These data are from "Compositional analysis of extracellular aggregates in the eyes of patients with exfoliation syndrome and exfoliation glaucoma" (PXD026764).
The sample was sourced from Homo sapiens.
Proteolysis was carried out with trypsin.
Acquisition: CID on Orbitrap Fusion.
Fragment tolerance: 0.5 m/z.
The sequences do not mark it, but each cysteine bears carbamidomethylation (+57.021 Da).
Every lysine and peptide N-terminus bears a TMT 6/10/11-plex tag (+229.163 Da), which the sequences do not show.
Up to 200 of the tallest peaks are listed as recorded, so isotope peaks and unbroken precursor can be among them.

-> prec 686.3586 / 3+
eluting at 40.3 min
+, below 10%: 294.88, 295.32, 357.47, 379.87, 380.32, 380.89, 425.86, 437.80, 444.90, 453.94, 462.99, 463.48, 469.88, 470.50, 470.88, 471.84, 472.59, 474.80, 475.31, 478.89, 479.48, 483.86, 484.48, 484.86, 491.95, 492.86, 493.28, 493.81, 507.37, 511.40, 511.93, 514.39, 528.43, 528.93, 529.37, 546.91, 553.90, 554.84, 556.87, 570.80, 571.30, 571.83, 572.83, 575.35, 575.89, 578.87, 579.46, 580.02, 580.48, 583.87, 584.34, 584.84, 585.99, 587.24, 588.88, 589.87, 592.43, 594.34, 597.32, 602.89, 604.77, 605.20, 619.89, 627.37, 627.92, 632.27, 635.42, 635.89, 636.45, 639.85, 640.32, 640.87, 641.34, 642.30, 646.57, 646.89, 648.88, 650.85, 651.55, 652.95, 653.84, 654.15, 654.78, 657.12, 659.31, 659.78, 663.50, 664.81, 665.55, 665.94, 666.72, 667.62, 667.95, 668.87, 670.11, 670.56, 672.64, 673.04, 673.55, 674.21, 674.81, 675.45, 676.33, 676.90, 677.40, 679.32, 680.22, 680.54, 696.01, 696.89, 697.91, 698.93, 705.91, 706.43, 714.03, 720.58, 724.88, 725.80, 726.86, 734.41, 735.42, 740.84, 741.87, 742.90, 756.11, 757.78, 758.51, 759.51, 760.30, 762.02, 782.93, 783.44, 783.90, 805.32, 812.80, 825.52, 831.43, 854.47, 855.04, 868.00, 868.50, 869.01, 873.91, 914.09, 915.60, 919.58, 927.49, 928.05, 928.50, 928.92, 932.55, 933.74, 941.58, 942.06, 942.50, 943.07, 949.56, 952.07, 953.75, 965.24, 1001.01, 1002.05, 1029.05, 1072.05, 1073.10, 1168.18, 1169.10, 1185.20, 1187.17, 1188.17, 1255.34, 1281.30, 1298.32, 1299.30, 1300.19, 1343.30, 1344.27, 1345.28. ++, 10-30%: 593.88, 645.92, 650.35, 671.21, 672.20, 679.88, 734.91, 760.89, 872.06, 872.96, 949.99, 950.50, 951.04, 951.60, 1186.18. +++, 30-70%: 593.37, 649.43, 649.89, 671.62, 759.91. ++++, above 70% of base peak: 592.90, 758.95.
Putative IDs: {"GRP[+15.9949]GTP[+15.9949]GTAEIP[+15.9949]GPP[+15.9949]GFR": "45%"}
Observed mass: 2056.054 Da
Assigned peaks:
- 645.92: y6
- 758.95: y7
- 872.06: y8
- 1343.30: y13
- 528.43: b9(2+)
- 1185.20: b10
- 592.90: b10(2+)
- 1298.32: b11
- 649.43: b11(2+)
- 734.91: b13(2+)
- 680.22: precursor-H2O(3+)
- 1299.30: b11+i